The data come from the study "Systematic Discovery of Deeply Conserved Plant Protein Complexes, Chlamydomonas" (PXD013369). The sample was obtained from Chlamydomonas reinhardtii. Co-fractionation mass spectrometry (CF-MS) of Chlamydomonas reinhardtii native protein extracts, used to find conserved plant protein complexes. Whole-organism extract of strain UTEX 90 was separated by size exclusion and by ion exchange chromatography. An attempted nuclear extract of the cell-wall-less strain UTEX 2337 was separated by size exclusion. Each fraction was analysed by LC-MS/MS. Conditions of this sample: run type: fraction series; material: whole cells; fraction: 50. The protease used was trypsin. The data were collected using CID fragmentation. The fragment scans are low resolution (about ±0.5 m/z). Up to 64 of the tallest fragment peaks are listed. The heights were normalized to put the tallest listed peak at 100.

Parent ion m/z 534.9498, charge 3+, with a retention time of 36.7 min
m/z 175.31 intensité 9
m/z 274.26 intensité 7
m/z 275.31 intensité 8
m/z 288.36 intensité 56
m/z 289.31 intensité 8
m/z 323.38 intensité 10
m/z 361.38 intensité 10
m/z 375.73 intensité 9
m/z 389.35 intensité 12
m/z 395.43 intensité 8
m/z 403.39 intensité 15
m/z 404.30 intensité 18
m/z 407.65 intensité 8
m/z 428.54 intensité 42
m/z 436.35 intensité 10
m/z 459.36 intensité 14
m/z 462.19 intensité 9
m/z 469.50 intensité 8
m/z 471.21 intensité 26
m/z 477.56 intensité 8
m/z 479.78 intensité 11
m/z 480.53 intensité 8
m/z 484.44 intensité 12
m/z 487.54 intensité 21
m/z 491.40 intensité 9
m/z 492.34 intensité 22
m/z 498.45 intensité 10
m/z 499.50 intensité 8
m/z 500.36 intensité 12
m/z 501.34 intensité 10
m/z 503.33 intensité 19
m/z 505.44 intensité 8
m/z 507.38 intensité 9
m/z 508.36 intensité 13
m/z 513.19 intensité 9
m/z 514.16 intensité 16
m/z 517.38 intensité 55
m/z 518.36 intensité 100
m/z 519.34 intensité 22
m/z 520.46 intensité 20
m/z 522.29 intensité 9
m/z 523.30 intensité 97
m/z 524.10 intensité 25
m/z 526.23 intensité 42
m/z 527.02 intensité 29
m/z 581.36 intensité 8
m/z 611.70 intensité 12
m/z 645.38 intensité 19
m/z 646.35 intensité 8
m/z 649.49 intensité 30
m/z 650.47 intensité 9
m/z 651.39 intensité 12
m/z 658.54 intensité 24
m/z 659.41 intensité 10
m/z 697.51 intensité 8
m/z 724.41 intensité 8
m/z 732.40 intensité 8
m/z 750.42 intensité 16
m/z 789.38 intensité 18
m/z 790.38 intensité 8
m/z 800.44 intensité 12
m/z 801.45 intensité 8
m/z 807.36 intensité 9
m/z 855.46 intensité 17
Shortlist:
  QKLEVSEGSIEDLR, 99%
Calculated mass: 1601.8261 Da
Intensity explained: 24%
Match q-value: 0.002
Protein match: Methyl-accepting transducer domain-containing protein (CHLRE_12g560450v5, A0A2K3D5H8)
Measured neutral mass: 1601.828 Da
What each peak is: 175.31 [y1] | 288.36 [y2] | 323.38 [y5^2] | 395.43 [y7^2] | 403.39 [y3] | 407.65 [b7^2] | 436.35 [b8^2] | 479.78 [b9^2] | 503.33 [y9^2] | 581.36 [b5-NH3] | 645.38 [y5] | 646.35 [y5 13C] | 649.49 [b12-H2O^2] | 658.54 [b12^2] | 732.40 [y6] | 789.38 [y7] | 790.38 [y7 13C]